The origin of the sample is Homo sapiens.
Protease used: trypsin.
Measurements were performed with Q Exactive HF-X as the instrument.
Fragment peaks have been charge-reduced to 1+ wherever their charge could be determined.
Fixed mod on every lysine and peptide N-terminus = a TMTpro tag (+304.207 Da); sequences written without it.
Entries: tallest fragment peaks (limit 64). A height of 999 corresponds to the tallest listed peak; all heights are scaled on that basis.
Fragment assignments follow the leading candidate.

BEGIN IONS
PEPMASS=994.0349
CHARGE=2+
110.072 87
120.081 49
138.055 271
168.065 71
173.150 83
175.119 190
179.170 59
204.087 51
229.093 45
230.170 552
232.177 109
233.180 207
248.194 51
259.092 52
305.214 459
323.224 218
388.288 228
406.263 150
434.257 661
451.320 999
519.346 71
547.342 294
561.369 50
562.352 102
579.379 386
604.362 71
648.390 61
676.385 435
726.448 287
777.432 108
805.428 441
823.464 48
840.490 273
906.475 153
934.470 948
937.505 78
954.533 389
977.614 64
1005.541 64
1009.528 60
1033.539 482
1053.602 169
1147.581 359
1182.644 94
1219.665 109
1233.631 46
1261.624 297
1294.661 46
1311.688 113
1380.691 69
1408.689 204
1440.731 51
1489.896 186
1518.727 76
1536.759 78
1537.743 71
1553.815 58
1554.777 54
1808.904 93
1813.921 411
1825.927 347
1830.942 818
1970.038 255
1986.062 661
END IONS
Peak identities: {"y1": 451.320, "y2": 579.379, "y3": 726.448, "y4": 840.490, "y5": 954.533, "y6": 1053.602, "y7": 1182.644, "y8": 1311.688, "y9": 1440.731, "y10": 1553.815, "b1": 434.257, "b2": 547.342, "b3": 676.385, "b4": 805.428, "b5": 934.470, "b6": 1033.539, "b7": 1147.581, "b8": 1261.624, "b9": 1408.689, "b10": 1536.759, "y2-H2O": 561.369, "y2-NH3": 562.352, "y4-NH3": 823.464, "y5-NH3": 937.505, "y8-NH3": 1294.661, "a1": 406.263, "a2": 519.346, "a3": 648.390, "a4": 777.432, "a5": 906.475, "a6": 1005.541, "a8": 1233.631, "a9": 1380.691, "int(NN)": 229.093, "int(EE)": 259.092, "immonium F": 120.081, "intact tag": 305.214}
Likeliest peptide: ELEEEVNNFQK
Reliability: almost certain
Modifications: only the fixed ones; Monoisotopic mass: 1986.0555 Da; From protein: Septin-11 (SEPTIN11, Q9NVA2); Species: Homo sapiens; Measured neutral mass: 1986.055 Da